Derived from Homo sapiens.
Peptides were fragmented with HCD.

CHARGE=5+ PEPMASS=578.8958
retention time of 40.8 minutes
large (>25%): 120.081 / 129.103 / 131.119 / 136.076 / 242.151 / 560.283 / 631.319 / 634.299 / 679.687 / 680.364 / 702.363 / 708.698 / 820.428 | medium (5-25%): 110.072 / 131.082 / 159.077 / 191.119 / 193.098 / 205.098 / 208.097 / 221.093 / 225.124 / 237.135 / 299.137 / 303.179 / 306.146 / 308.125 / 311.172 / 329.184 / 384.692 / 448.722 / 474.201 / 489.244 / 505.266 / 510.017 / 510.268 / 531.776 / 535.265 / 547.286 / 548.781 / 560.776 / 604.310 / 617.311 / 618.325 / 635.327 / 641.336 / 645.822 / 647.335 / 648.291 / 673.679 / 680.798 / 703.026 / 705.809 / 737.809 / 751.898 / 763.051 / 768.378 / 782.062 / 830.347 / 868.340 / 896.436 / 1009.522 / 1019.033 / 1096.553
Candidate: LQSAFGYSPSNVHVIGHSLGAHAAGEAGR, very high
Modified residues: none
Elemental formula: C126H192N40O39
Calculated monoisotopic mass: 2889.4270 Da
Precursor error: +5.4 ppm
Source protein: Pancreatic triacylglycerol lipase (PNLIP, P16233)
Location: 152-180
Identified fragments:
303.179 → y3
489.244 → y5
560.283 → y6
631.319 → y7
768.378 → y8
384.692 → y8++
896.436 → y10
448.722 → y10++
1009.522 → y11
505.266 → y11++
1096.553 → y12
548.781 → y12++
617.311 → y13++
645.822 → y14++
702.363 → y15++
751.898 → y16++
820.428 → y17++
618.325 → y19+++
647.335 → y20+++
1019.033 → y21++
679.687 → y21+++
708.698 → y22+++
763.051 → y23+++
782.062 → y24+++
242.151 → b2
329.184 → b3
547.286 → b5
604.310 → b6
225.124 → b2-NH3
311.172 → b3-H2O
131.082 → internal-SA-CO
159.077 → internal-SA
193.098 → internal-GY-CO
205.098 → internal-FG
221.093 → internal-GY
237.135 → internal-VH
299.137 → internal-PSN
306.146 → internal-SAF
308.125 → internal-GYS
535.265 → internal-PSNVH
110.072 → Imm-H
120.081 → Imm-F
136.076 → Imm-Y